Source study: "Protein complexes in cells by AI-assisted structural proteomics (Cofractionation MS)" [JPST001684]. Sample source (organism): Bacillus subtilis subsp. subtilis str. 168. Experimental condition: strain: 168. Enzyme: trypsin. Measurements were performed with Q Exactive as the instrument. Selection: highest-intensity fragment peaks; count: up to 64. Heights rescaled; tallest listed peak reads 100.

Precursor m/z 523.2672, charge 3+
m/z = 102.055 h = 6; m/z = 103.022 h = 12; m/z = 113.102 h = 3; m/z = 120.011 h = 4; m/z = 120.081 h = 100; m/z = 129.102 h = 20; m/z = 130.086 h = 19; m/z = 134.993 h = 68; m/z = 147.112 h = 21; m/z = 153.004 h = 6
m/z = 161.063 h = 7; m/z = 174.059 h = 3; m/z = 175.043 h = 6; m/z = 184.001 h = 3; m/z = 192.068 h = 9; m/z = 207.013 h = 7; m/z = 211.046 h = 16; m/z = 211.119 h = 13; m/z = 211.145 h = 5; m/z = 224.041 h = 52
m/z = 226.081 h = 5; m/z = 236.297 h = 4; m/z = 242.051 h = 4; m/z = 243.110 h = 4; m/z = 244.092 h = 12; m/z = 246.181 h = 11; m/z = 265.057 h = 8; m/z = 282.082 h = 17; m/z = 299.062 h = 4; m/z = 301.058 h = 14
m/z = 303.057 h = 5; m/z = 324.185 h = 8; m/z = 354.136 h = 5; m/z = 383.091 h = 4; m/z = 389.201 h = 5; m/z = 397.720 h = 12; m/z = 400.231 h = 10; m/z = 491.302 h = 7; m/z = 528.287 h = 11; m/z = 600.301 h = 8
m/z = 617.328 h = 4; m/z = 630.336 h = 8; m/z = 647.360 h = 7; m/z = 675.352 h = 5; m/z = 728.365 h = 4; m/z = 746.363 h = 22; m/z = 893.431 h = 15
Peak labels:
y1 147.112
y2 246.181
y5 617.328
y6 746.363
y7 893.431
b3 400.231
b4 528.287
b5 675.352
y1-H2O 129.102
y1-NH3 130.086
y5-NH3 600.301
y6-H2O 728.365
a5 647.360
imm(E) 102.055
imm(F) 120.081
Rank 1: RKDQFFEQNEVK
Chance of being right: 99%
Close rivals: n/a
Modified residues: none; Elemental formula: C69H106N20O22; Theoretical neutral mass: 1566.7791 Da; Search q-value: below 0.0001; Protein: Dihydrolipoyllysine-residue succinyltransferase component of 2-oxoglutarate dehydrogenase complex (odhB, P16263); Residues: 231-242; Measured neutral mass: 1566.780 Da; Residues whose order the peaks leave open: R1-D3, Q8-E10